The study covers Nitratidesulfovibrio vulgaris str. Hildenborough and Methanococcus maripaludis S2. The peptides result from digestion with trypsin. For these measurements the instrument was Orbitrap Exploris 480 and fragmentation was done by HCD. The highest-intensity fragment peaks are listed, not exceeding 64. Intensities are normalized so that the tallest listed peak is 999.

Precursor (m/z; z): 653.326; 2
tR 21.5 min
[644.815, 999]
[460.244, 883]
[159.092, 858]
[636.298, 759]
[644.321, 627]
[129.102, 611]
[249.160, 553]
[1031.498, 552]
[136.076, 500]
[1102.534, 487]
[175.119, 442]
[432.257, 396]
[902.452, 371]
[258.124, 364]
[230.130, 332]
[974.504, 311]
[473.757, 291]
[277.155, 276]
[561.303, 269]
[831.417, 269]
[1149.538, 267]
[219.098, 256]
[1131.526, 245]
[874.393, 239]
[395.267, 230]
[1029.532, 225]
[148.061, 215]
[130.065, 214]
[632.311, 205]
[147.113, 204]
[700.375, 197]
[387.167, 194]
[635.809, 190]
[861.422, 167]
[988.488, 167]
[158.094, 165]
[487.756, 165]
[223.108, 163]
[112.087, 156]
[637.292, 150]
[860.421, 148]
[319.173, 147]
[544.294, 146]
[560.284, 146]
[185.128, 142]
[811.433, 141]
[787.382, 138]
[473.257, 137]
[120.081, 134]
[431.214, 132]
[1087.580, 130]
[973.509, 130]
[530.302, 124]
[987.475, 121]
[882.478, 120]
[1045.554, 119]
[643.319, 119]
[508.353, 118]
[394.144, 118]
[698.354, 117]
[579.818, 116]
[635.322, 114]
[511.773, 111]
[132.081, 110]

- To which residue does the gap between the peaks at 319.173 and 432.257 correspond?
  Peak-to-peak difference 113.084; matches leucine or isoleucine (L/I), residue mass 113.084.

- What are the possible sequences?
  {"WAEAMREISGR": "almost certain, 99%"}

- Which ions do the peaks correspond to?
  112.087: imm R-NH3; 158.094: y1-NH3; 159.092: imm W; 175.119: y1; 230.130: a2; 258.124: b2; 319.173: y3; 387.167: b3; 432.257: y4; 460.244: y8(2+); 560.284: y10(2+); 561.303: y5; 644.321: precursor-H2O(2+); 644.815: precursor-NH3(2+); 700.375: y6-NH3; 831.417: y7-NH3; 874.393: b7; 902.452: y8-NH3; 987.475: b8; 1031.498: y9-NH3; 1102.534: y10-NH3; 1131.526: b10